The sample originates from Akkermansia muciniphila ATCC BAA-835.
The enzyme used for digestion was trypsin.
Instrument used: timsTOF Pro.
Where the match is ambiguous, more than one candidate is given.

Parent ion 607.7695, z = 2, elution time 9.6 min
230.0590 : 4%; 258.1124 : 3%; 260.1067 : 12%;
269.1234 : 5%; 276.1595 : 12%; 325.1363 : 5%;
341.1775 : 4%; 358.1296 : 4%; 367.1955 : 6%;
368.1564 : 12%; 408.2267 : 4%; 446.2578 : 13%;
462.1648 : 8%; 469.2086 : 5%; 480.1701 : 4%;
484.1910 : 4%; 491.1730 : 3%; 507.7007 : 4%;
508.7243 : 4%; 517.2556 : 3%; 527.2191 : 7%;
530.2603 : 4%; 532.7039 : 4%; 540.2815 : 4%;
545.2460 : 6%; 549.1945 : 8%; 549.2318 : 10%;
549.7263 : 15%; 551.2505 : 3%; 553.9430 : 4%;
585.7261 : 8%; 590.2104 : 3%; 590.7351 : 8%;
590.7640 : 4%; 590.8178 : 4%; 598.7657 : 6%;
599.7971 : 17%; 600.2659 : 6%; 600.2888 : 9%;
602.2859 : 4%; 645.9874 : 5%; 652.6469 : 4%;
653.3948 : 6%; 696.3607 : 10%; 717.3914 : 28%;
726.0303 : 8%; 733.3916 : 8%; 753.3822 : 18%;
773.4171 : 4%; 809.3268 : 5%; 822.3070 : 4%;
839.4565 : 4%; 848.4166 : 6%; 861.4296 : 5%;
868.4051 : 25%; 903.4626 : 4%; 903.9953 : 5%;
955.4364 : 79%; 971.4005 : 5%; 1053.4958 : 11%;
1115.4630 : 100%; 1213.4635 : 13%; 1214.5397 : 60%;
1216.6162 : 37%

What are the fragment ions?
276.16: y2 +EK | 446.26: y4 +GI | 696.36: y6 +SY | 753.38: y7 +G | 868.41: y8 +D | 955.44: y9 +S | 1115.46: y10 +C(cam) | 260.11: b2 +VC(cam) | 462.16: b4 +SD | 469.21: y9-H2O^2 | 549.23: y10-H2O^2 | 549.73: y10-NH3^2 | 598.77: p-H2O^2 | 1214.54: p

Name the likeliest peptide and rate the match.
VC(cam)SDGSYGIEK
Match probability: 0.99
Other contenders: none

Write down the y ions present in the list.
y2, y4, y6, y7, y8, y9 and y10.

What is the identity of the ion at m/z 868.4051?
The peak at m/z 868.4051 is the ion y8, which here means the last 8 residues (DGSYGIEK), charge 1+.